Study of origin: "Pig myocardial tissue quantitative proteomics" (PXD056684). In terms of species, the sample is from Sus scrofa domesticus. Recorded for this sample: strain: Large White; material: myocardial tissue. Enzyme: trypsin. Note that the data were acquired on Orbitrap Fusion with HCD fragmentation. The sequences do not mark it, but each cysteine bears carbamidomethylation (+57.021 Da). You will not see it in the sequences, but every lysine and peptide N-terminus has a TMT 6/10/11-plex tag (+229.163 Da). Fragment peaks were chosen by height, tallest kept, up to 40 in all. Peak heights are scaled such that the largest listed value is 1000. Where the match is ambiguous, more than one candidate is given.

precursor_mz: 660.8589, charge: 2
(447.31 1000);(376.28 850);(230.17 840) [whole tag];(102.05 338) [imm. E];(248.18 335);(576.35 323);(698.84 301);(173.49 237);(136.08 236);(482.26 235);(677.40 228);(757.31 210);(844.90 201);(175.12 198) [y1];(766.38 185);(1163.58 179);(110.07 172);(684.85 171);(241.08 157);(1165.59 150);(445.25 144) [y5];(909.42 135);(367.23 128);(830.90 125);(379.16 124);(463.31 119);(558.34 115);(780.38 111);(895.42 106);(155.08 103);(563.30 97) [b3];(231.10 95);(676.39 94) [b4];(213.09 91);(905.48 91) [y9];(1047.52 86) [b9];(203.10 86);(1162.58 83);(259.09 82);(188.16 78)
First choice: GEFLAEGGGVR [90%]
Modified residues: only the fixed ones
Chemical formula: C55[13C]4H94N15[15N]O18
Calculated mass: 1319.7037 Da
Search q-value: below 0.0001
Order taken from the database: G1-E2, A5-E6